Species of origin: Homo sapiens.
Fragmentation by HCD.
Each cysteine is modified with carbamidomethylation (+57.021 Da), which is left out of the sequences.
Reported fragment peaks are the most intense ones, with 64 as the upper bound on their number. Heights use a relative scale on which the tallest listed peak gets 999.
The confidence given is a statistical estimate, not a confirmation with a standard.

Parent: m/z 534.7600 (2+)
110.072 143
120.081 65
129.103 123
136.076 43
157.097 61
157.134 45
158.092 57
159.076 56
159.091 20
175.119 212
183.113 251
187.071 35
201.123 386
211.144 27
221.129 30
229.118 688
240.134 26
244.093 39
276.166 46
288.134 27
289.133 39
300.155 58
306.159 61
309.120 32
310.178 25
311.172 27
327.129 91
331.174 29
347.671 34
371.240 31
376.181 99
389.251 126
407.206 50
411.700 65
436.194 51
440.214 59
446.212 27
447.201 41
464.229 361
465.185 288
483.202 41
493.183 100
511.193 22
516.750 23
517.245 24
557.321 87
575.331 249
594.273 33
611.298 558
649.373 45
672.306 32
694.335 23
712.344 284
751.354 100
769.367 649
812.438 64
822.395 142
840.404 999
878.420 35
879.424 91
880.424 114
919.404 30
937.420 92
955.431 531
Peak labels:
ion	m/z
y4	407.206
y5 +G	464.229
y6 +F	611.298
y7 +T	712.344
y8 +G	769.367
y9 +A	840.404
y10 +D	955.431
b2 +LD	229.118
b3 +A	300.155
y5-H2O	446.212
y7-H2O	694.335
y8-H2O	751.354
y9-H2O	822.395
y10-H2O	937.420
b5-H2O	440.214
a2	201.123
imm(F)	120.081
Best hit: LDAGTFGTMGV 0.90
Share of listed intensity explained: 61% | Bonds covered: 7 of 10 | From protein: 2-hydroxyacyl-CoA lyase 1 (HACL1, Q9UJ83)